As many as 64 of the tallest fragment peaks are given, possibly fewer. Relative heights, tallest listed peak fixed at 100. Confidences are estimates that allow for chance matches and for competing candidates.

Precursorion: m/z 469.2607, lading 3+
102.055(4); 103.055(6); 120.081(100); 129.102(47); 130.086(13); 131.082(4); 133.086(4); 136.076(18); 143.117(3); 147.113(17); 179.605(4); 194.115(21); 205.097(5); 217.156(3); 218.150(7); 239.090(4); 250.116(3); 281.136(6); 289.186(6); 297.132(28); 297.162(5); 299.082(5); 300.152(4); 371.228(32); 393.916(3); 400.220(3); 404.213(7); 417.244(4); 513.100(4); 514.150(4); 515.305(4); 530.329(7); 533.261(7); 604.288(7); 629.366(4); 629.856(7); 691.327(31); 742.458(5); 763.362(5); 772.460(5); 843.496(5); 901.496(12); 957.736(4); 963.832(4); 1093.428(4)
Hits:
#1 FGATKEEIIQAAK (prob. 99%)
Modified residues: none | Elemental formula: C63H104N16O20 | Calculated mass: 1404.7613 Da | Precursor error: -0.7 ppm | Explained intensity: 51% | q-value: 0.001 | Source protein: ABC-type transport system, multidrug-family ATP-binding/permease protein (CD630_28170, Q183Q0) | Protein's organism: Clostridioides difficile | Residues the ladder does not order: A3-T4
Assignments: imm. E at 102.055 | imm. F at 120.081 | y_1-H2O at 129.102 | y_1-NH3 at 130.086 | y_1 at 147.113 | b_2 at 205.097 | y_2 at 218.150 | y_3 at 289.186 | y_4-NH3 at 400.220 | y_4 at 417.244 | y_9++ at 515.305 | y_5 at 530.329 | y_12++ at 629.856 | b_7 at 763.362 | y_7 at 772.460 | y_8 at 901.496

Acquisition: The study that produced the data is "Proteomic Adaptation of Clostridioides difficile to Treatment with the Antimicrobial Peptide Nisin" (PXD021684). Species sampled: Clostridioides difficile 630. Sonication lysis, membrane enrichment by ultracentrifugation with high-salt/carbonate washes, cytosolic supernatant; SDS-PAGE, lanes cut into slices, in-gel trypsin digestion; nanoLC C18 80 min gradient; cytosol on LTQ Orbitrap XL top5, membrane on Q Exactive top10. Conditions of this sample: strain: 630Δerm; genotype: wild type; material: cells; medium: brain heart infusion; treatment: none (control, before nisin); time: 0 min; extract: membrane fraction; method: Q Exactive, top10 DDA. Digest: trypsin. Fragmentation type: HCD.